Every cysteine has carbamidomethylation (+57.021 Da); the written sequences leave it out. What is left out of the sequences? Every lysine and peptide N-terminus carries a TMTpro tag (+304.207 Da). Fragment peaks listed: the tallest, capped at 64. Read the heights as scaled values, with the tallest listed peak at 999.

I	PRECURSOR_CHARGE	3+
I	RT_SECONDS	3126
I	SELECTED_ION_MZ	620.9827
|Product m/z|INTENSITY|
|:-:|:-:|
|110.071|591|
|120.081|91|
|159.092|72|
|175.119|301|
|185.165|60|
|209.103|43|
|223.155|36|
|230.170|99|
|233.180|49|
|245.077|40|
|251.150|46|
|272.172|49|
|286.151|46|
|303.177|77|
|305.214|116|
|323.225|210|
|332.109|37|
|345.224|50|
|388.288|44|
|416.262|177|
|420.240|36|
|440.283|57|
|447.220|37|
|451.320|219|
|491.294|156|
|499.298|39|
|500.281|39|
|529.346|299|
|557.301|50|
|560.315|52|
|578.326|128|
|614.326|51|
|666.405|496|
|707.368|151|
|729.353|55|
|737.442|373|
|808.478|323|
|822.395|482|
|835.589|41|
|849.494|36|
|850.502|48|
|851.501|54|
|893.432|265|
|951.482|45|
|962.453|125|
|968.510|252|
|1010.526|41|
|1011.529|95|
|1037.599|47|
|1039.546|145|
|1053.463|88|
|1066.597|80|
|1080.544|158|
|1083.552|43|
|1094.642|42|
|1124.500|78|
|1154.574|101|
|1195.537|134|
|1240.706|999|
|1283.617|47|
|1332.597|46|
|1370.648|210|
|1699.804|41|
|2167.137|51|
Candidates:
  WSEDACAAHLIQR - 99%
Molecular formula: C74[13C]7H126N22[15N]2O24S | Cleavages seen: 12 of 12 | Order taken from the database: none
Interpreted peaks:
110.071,immonium H
666.405,y5
822.395,b4
737.442,y6
808.478,y7
175.119,y1
529.346,y4
893.432,b5
968.510,y8
1370.648,y12
416.262,y3
491.294,b1
707.368,b3
1039.546,y9
1195.537,b8
578.326,b2
305.214,tag ion
1154.574,y10
1053.463,b6
1124.500,b7
303.177,y2
159.092,immonium W
560.315,b2-H2O
1283.617,y11
286.151,y2-NH3
1332.597,b9
251.150,internal-HL
951.482,y8-NH3
209.103,internal-AH
245.077,internal-ED
332.109,internal-SED
223.155,internal-HL-CO

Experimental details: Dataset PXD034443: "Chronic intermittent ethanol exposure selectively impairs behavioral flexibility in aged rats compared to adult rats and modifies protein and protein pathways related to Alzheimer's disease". This sample is of Rattus norvegicus origin. Sample details: material: hippocampus; time: aged (70 weeks old at start); tmt mix: ethanol gavage and water gavage rats; fraction: 22. The digesting enzyme was trypsin. The measurements were made on Q Exactive HF.